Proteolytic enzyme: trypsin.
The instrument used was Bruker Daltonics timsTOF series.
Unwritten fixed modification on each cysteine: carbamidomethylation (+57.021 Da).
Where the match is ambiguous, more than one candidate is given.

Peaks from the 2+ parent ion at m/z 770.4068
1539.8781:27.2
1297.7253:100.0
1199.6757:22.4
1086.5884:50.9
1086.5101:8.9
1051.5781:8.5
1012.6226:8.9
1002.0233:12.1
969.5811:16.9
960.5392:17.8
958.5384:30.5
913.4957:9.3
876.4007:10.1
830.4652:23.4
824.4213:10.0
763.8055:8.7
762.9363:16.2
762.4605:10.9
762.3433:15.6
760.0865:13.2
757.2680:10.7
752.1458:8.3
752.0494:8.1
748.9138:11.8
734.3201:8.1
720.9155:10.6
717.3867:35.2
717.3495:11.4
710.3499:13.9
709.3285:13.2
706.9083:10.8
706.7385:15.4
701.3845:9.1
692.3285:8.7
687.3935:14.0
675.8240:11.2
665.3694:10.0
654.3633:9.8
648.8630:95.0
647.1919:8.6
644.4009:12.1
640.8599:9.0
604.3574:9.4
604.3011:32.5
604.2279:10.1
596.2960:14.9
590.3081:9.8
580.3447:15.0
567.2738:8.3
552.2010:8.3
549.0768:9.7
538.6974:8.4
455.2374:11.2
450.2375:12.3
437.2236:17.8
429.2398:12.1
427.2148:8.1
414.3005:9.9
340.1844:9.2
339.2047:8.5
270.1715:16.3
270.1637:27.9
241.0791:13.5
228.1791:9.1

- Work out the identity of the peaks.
  604.3011 → y5+
717.3867 → y6+ +L
830.4652 → y7+ +L
958.5384 → y8+ +Q
1086.5884 → y9+ +Q
1199.6757 → y10+ +L
648.8630 → y11++ +P
710.3499 → b6+
692.3285 → b6-H2O+
339.2047 → int PLQ
580.3447 → int PLQQL

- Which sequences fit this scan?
  1) ENPLQQLLDSNLR [firm]

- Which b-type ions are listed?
  b6.

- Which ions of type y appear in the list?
  y5, y6, y7, y8, y9, y10 and y11.

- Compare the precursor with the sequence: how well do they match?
  Calculation gives m/z 770.4099, hence an error of -4.0 ppm.